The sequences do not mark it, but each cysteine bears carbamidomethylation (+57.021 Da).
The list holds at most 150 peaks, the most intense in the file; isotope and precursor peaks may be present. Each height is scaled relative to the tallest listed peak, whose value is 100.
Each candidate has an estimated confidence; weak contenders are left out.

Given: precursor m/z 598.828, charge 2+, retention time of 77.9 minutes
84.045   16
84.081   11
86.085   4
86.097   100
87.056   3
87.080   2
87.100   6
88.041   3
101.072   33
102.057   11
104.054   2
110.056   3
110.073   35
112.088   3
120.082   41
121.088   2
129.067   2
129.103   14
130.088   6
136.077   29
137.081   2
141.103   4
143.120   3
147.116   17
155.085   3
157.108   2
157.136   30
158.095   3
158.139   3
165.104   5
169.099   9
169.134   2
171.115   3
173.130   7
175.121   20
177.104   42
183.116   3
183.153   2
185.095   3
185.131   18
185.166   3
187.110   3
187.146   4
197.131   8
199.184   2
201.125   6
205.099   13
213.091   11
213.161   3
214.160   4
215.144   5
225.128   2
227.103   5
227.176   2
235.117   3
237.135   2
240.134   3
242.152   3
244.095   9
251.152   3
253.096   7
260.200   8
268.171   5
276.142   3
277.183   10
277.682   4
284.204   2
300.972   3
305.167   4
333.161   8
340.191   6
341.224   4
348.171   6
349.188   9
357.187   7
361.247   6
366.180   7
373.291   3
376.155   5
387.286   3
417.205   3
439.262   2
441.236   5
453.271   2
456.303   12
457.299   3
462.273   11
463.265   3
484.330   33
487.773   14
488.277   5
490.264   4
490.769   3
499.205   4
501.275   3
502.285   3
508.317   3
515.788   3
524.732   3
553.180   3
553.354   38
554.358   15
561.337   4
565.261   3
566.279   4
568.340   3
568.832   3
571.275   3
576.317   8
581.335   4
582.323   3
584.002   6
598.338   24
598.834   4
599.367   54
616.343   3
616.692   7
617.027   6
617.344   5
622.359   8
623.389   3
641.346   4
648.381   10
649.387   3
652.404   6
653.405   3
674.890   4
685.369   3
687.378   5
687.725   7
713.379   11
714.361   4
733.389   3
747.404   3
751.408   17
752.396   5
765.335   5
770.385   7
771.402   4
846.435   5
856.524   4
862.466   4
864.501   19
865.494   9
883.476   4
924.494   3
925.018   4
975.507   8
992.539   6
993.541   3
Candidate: GFQLENFTLK (high, 98%)
Modified residues: none; Molecular formula: C56H85N13O16; Calculated mass: 1195.6237 Da; Intensity explained: 35%; Bonds covered: 8 of 9; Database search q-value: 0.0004; Protein: Insulin-like growth factor 2 mRNA-binding protein 3 (IGF2BP3, O00425); Protein's organism: Homo sapiens; Order not shown by the fragments: G1-F2
Peaks accounted for:
84.045  Imm-E-18
84.081  Imm-K-17
86.097  Imm-L/I
87.056  Imm-N
87.100  Imm-L/I 13C
101.072  Imm-Q
102.057  Imm-E
120.082  Imm-F
129.103  y1-18
130.088  y1-17
147.116  y1
177.104  a2
205.099  b2
260.200  y2
305.167  a3
333.161  b3
361.247  y3
487.773  y8-18^2
488.277  y8-18^2 13C
508.317  y4
622.359  y5
733.389  y6-18
751.408  y6
864.501  y7
975.507  y8-17
992.539  y8
993.541  y8 13C

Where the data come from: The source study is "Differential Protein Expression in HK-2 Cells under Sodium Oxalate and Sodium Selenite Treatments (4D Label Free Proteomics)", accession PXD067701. Sample from Homo sapiens. Conditions of this sample: strain: HK-2; material: cells; treatment: sodium oxalate. The digest was prepared with trypsin. Fragmentation was carried out by HCD, with Q Exactive as the instrument.